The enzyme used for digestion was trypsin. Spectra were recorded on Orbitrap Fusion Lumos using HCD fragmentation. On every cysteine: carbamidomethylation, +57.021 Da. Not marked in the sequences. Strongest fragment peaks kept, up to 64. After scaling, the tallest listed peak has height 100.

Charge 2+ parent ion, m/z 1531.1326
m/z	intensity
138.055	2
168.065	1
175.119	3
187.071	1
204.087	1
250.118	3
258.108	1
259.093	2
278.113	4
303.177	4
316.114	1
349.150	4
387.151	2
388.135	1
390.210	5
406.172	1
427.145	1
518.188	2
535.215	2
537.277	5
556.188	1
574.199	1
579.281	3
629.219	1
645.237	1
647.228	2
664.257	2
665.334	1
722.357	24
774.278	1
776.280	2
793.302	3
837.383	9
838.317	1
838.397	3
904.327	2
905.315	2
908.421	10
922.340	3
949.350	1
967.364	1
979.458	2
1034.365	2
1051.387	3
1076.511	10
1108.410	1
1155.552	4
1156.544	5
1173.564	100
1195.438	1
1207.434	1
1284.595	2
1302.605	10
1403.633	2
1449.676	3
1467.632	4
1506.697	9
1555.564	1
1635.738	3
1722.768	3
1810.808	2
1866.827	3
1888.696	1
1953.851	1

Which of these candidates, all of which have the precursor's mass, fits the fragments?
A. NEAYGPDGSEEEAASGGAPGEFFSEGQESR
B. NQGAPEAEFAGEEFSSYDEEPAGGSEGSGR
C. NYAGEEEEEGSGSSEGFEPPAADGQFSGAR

C, peptide NYAGEEEEEGSGSSEGFEPPAADGQFSGAR.

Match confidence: 99%
Explained peaks: 175.119 is y1, 187.071 is int GE, 250.118 is a2, 258.108 is int AGE, 259.093 is int EE, 278.113 is b2, 303.177 is y3, 316.114 is int GEE, 349.150 is b3, 387.151 is int AGEE, 388.135 is int EEE, 390.210 is y4, 406.172 is b4, 518.188 is b5-NH3, 535.215 is b5, 537.277 is y5, 647.228 is b6-NH3, 664.257 is b6, 665.334 is y6, 722.357 is y7, 776.280 is b7-NH3, 793.302 is b7, 837.383 is y8, 904.327 is b8-H2O, 905.315 is b8-NH3, 908.421 is y9, 922.340 is b8, 979.458 is y10, 1034.365 is b9-NH3, 1051.387 is b9, 1076.511 is y11, 1108.410 is b10, 1155.552 is y12-H2O, 1156.544 is y12-NH3, 1173.564 is y12, 1195.438 is b11, 1284.595 is y13-H2O, 1302.605 is y13, 1449.676 is y14, 1506.697 is y15, 1555.564 is b15, 1635.738 is y16, 1722.768 is y17, 1866.827 is y19, 1888.696 is b18, 1953.851 is y20